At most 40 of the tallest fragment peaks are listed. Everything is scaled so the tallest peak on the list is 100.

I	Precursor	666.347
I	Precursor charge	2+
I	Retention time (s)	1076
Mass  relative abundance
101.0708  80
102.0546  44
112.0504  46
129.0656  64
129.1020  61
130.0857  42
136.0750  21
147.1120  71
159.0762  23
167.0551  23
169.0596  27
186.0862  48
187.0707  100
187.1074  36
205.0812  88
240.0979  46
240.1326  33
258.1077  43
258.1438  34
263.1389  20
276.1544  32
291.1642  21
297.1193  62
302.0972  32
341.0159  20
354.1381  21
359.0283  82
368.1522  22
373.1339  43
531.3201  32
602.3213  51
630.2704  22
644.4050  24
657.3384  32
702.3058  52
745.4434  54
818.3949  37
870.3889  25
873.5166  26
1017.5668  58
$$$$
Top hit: EGQGSQTLRVEK, almost certain
Modified residues: none | Calculated monoisotopic mass: 1330.6841 Da | Matched intensity: 51% | Backbone bonds with an ion: 8 of 11 | Source protein: Proton-coupled zinc antiporter SLC30A9, mitochondrial (SLC30A9, Q6PML9) | Position in protein: 74-85 | Species: Homo sapiens | Neutral mass: 1330.679 Da | Order not fixed by the main ion series: E1-G2, G4-S5, R9-V10
Fragment matches:
m/z 187.0707: b2
m/z 101.0708: Imm-Q
m/z 147.1120: y1
m/z 297.1193: b3-H2O
m/z 129.1020: y1-H2O
m/z 1017.5668: y9
m/z 745.4434: y6
m/z 186.0862: GQ internal
m/z 102.0546: a1
m/z 130.0857: y1-NH3
m/z 258.1438: y2-H2O
m/z 657.3384: prec-H2O^2
m/z 531.3201: y4
m/z 276.1544: y2
m/z 169.0596: b2-H2O
m/z 873.5166: y7
m/z 644.4050: y5
m/z 159.0762: a2
m/z 354.1381: b4-H2O

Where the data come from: Species listed for the study: Caenorhabditis elegans and Homo sapiens. Proteins were cut into peptides with trypsin. Note that the data were acquired on Q Exactive HF with HCD fragmentation.